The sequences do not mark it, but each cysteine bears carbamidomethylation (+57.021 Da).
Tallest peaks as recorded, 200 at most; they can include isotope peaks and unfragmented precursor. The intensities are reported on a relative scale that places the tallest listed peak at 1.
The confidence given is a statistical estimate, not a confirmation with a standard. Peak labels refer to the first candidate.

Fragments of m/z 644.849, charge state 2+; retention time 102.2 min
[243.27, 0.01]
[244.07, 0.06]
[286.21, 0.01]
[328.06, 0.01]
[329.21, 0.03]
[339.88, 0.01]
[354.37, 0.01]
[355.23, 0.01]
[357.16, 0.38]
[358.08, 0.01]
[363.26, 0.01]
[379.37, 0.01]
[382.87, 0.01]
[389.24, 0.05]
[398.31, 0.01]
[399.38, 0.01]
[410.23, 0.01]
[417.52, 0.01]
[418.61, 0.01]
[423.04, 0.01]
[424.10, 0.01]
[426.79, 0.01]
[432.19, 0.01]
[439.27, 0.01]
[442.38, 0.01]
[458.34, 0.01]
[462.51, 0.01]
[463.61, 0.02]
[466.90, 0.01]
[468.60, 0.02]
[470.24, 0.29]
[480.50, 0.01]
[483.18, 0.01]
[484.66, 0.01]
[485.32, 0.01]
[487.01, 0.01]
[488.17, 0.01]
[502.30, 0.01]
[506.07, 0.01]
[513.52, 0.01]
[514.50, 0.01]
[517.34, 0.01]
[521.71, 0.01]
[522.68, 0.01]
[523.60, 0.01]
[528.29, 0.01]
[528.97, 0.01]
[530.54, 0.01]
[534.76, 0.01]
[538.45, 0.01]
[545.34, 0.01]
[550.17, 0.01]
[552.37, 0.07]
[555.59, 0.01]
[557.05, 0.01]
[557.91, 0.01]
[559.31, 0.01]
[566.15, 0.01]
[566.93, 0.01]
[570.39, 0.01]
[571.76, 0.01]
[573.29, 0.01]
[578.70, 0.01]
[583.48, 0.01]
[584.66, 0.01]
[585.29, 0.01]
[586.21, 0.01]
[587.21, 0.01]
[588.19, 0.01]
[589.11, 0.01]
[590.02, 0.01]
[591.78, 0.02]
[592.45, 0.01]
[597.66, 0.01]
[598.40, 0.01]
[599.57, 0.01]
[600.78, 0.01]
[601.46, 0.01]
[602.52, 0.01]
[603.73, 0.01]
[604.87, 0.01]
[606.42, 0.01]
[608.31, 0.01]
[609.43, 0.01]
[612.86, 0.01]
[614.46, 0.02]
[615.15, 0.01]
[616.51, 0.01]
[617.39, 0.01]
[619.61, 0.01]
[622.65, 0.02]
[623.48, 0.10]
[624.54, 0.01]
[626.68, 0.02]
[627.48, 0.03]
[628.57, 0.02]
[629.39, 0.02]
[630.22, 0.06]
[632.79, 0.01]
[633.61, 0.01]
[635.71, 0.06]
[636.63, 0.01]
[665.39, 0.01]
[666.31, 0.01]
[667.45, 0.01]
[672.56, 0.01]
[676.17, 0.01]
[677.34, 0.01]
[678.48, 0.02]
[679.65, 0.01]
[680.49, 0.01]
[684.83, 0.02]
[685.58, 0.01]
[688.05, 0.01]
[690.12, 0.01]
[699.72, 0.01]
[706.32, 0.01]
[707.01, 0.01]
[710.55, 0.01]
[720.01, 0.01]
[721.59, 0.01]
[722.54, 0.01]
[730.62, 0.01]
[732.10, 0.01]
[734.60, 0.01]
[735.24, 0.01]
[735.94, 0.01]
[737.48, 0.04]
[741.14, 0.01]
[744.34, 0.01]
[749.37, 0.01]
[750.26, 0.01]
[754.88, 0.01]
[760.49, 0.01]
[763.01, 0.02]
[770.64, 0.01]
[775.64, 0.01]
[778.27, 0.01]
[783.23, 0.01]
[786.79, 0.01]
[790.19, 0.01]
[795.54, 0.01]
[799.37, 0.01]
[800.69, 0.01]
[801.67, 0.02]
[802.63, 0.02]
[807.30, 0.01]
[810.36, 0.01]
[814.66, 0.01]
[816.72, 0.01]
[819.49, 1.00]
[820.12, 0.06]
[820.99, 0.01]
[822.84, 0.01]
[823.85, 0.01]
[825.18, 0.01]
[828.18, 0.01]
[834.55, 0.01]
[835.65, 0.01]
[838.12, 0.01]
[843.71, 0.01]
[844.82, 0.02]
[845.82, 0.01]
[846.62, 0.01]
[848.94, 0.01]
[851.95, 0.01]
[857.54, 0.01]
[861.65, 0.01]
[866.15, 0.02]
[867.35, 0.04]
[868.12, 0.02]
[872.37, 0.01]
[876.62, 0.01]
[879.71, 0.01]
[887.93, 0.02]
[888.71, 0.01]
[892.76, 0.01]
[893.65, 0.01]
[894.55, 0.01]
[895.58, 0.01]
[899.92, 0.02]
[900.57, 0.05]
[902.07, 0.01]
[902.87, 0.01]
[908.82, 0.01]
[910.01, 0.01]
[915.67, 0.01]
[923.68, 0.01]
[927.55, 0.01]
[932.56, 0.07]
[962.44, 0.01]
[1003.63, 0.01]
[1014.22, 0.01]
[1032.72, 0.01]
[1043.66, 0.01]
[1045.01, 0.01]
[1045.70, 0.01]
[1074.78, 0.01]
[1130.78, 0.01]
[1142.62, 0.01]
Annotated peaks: 389.24 y3+ +NQK, 552.37 y4+ +Y, 623.48 y5+ +A, 819.49 y7+ +PV, 932.56 y8+ +L, 244.07 b2+ +[Carbamyl]-AE, 357.16 b3+ +L, 470.24 b4+ +L, 737.48 b7+ +PVA, 900.57 b8+ +Y, 329.21 a3+, 358.08 b3+ isotope, 624.54 y5+ isotope
First choice: [Carbamyl]-AELLPVAYNQK, probability 0.90
Modified residues: carbamylation on the N-terminus
Chemical formula: C58H93N15O18
Monoisotopic mass: 1287.6823 Da
Cleavages seen: 6 of 10
Protein: Putative NAD(P)H nitroreductase YodC (yodC, P81102)
Protein positions: 59-69
Organism: Bacillus subtilis

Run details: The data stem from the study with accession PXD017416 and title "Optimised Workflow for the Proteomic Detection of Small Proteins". Species of origin: Bacillus subtilis subsp. subtilis str. 168. Sample conditions: strain: 168 trp+; material: cells; extract: Lys-C digest; method: LTQ Orbitrap Elite, CID. Fragmented by CID. Fragment m/z values are accurate only to about 0.5.